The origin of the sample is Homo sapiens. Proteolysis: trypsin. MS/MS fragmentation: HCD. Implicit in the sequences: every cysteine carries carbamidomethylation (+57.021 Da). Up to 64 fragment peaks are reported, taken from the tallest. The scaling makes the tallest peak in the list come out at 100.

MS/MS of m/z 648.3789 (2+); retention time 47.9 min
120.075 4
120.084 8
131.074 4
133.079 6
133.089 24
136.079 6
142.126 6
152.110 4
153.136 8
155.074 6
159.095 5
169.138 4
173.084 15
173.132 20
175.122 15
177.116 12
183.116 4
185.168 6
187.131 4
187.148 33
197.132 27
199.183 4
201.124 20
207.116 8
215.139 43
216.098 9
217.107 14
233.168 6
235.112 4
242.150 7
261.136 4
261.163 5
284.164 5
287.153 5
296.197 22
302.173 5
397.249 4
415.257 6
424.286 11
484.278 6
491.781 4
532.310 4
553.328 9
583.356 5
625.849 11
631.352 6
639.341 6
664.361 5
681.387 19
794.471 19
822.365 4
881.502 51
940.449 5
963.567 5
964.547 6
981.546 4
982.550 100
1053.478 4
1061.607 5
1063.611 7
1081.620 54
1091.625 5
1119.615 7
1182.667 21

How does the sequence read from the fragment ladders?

The precursor m/z of 648.3789 at charge 2+ translates to a neutral mass of 1294.743 Da.

From a start of water plus a proton (19.018), the y ions read from the C-terminal end:
y? 424.286: +405.268 = unidentified residues
y? 553.328: +129.042 = E
y? 681.387: +128.059 = Q
y? 794.471: +113.084 = L/I
y? 881.502: +87.031 = S
y? 982.550: +101.048 = T
y? 1081.620: +99.070 = V
y? 1182.667: +101.047 = T
Whole peptide (MH+) minus the last y ion: 113.08 = L/I

b ladder (N-terminus first), start = proton (1.007):
b2 215.139: +214.132 = a gap that could be L/I + T
b4 415.257: +200.118 = a gap that could be L/I + S, or T + V

Reading, N- to C-terminus: LTVTSLQE<405.268> (unresolved stretches are given as masses). Read L as L or I.

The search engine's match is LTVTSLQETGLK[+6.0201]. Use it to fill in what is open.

The gap of 405.268 is TGLK[+6.0201], calculated 405.268.
Total: 1294.744 Da calculated, 1294.743 Da from the precursor.

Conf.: 99%
Marked peaks:
| m/z | ion |
|---|---|
| 173.132 | internal TV-CO |
| 183.116 | internal TV-H2O |
| 201.124 | internal TV |
| 215.139 | b2+ |
| 242.150 | internal LQ |
| 284.164 | internal TVT-H2O |
| 296.197 | b3-H2O+ |
| 302.173 | internal TVT |
| 397.249 | b4-H2O+ |
| 415.257 | b4+ |
| 424.286 | y4+ |
| 484.278 | b5-H2O+ |
| 491.781 | y9++ |
| 532.310 | y10-H2O++ |
| 553.328 | y5+ |
| 664.361 | y6-NH3+ |
| 681.387 | y6+ |
| 794.471 | y7+ |
| 881.502 | y8+ |
| 964.547 | y9-H2O+ |
| 982.550 | y9+ |
| 1063.611 | y10-H2O+ |
| 1081.620 | y10+ |
| 1182.667 | y11+ |